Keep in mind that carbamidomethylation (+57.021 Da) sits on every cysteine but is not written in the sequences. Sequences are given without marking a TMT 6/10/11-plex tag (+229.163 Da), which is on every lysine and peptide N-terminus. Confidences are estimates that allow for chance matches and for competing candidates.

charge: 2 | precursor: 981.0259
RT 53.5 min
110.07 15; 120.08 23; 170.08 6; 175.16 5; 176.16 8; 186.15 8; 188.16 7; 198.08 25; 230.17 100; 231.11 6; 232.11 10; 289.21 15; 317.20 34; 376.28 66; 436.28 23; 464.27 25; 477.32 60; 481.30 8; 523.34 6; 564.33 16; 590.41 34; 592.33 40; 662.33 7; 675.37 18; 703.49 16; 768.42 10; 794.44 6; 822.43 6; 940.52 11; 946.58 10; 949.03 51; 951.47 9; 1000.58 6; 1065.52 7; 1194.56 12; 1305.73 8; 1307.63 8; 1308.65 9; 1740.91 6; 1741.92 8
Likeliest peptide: SFQM[+15.9949]FENEIITK
Chance of being right: 0.99
Molecular formula: C83[13C]8H143N17[15N]2O26S | Error: -0.5 ppm | Matched intensity: 77% | Backbone bonds with an ion: 8 of 11 | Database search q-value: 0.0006 | Protein match: Dedicator of cytokinesis protein 1 (Dock1, Q8BUR4) | Protein positions: 1120-1131 | Protein's organism: Mus musculus | Observed mass: 1960.037 Da | Residues whose order the peaks leave open: M4-E6, N7-E8
What each peak is:
m/z 376.28: y1
m/z 477.32: y2
m/z 590.41: y3
m/z 703.49: y4
m/z 946.58: y6
m/z 317.20: b1
m/z 464.27: b2
m/z 592.33: b3
m/z 1305.73: y9-CH4SO
m/z 675.37: b4-CH4SO
m/z 822.43: b5-CH4SO
m/z 951.47: b6-CH4SO
m/z 1065.52: b7-CH4SO
m/z 1194.56: b8-CH4SO
m/z 289.21: a1
m/z 436.28: a2
m/z 564.33: a3
m/z 949.03: parent-CH4SO 2+
m/z 120.08: imm. F
m/z 230.17: intact tag

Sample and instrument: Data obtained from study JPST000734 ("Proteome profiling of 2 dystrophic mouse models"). This sample is of Mus musculus origin. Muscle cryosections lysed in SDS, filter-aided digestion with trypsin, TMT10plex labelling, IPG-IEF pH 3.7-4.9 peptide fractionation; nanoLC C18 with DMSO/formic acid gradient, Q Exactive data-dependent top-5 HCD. The sample: strain: C57BL/6 background; material: tibialis anterior muscle; health: mixed: healthy and Duchenne muscular dystrophy models; multiplexed genotypes: wild type, mdx, mdx52 (3 mice each); fraction: IEF fraction 58. Protein digestion was performed with trypsin. Measured on Q Exactive (HCD).